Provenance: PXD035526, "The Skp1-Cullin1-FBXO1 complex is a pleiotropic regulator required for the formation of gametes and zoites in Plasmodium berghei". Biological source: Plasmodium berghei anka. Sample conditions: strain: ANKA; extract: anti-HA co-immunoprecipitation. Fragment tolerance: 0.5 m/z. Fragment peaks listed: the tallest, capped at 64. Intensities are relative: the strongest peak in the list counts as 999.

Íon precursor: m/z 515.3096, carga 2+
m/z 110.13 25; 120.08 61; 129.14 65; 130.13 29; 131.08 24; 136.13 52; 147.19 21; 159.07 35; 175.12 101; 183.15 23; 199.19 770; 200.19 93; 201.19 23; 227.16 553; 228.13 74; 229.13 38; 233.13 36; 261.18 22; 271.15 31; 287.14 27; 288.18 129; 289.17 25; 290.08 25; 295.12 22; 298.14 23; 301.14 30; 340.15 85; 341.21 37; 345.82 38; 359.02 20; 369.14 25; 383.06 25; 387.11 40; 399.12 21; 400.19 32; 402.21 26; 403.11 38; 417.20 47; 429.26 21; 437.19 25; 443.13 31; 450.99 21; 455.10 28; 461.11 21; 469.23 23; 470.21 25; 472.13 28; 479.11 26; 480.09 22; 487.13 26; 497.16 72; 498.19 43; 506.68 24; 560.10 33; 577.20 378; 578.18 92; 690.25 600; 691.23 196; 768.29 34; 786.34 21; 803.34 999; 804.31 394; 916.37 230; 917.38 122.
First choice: ILIIC[+57.0215]ELR - 99%
Formula: C46H84N12O12S
Calculated monoisotopic mass: 1028.6052 Da
Measured neutral mass: 1028.605 Da
Residues whose order the peaks leave open: none
Peak assignments: 175.12 y_1; 199.19 a_2; 227.16 b_2; 271.15 y_2-NH3; 288.18 y_2; 340.15 b_3; 399.12 y_3-H2O; 400.19 y_3-NH3; 417.20 y_3; 577.20 y_4; 578.18 y_4 13C; 690.25 y_5; 691.23 y_5 13C; 786.34 y_6-NH3; 803.34 y_6; 804.31 y_6 13C; 916.37 y_7; 917.38 y_7 13C